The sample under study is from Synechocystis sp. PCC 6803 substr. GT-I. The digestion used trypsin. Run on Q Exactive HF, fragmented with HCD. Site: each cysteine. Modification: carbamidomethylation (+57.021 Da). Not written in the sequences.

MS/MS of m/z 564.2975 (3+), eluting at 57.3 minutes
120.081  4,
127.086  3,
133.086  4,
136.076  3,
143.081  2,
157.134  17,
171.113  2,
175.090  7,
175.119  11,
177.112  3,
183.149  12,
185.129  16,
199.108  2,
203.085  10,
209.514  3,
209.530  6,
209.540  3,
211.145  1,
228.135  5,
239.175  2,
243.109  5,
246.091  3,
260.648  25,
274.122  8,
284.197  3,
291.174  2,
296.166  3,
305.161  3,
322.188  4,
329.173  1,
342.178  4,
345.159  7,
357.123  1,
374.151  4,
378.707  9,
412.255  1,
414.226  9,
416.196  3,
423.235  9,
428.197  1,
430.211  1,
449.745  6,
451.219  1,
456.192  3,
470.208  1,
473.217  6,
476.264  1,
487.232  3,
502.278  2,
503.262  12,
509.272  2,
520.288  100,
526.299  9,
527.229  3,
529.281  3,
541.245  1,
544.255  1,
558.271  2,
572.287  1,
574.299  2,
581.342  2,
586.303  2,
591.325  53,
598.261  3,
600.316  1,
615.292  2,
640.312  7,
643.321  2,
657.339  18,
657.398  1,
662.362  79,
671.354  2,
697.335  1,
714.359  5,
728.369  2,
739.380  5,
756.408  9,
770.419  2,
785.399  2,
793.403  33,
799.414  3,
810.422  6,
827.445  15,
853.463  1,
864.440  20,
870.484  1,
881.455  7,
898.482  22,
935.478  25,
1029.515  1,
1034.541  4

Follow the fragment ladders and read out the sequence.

Precursor record: m/z 564.2975 | charge 3+ | neutral mass 1689.871 Da.

y series, read from the C-terminus, beginning at water plus a proton (19.018):
y1 175.119: +156.101 = R
y2 322.188: +147.069 = F
y3 423.235: +101.047 = T
y4 520.288: +97.053 = P
y5 591.325: +71.037 = A
y6 662.362: +71.037 = A
y7 793.403: +131.041 = M
y8 864.440: +71.037 = A
y9 935.478: +71.038 = A
y10 1034.541: +99.063 = V
Difference between MH+ and the last y ion: 656.34 = an unresolved gap

b-ion ladder, read starting at the N-terminus, from a single proton (1.007):
b2 185.129: +184.122 = a gap, perhaps A + L/I
b3 284.197: +99.068 = V
b4 412.255: +128.058 = Q
b5 526.299: +114.044 = N
b6 657.339: +131.040 = M
b7 756.408: +99.069 = V
b8 827.445: +71.037 = A
b9 898.482: +71.037 = A
b10 1029.515: +131.033 = M

Partial sequence: {184.122}VQNMVAAMAAPTFR.

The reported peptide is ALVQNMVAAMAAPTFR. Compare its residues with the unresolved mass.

184.122 = AL (calculated 184.121)
Its calculated mass is 1689.869 Da, and the precursor gives 1689.871.

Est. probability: 99%
Marked peaks:
m/z 175.119: y1
m/z 322.188: y2
m/z 423.235: y3
m/z 520.288: y4
m/z 260.648: y4++
m/z 591.325: y5
m/z 296.166: y5++
m/z 662.362: y6
m/z 793.403: y7
m/z 864.440: y8
m/z 935.478: y9
m/z 1034.541: y10
m/z 640.312: y12++
m/z 810.422: y15++
m/z 185.129: b2
m/z 284.197: b3
m/z 412.255: b4
m/z 526.299: b5
m/z 657.339: b6
m/z 756.408: b7
m/z 827.445: b8
m/z 898.482: b9
m/z 1029.515: b10
m/z 305.161: y2-NH3
m/z 502.278: y4-H2O
m/z 503.262: y4-NH3
m/z 574.299: y5-NH3
m/z 509.272: b5-NH3
m/z 739.380: b7-NH3
m/z 881.455: b9-NH3
m/z 157.134: a2
m/z 870.484: a9
m/z 143.081: internal AA
m/z 171.113: internal VA
m/z 175.090: internal AM-CO
m/z 199.108: internal PT
m/z 203.085: internal AM
m/z 228.135: internal VQ
m/z 243.109: internal QN
m/z 246.091: internal NM
m/z 274.122: internal AAM
m/z 342.178: internal VQN
m/z 345.159: internal NMV
m/z 374.151: internal QNM
m/z 416.196: internal NMVA
m/z 473.217: internal VQNM
m/z 120.081: F immonium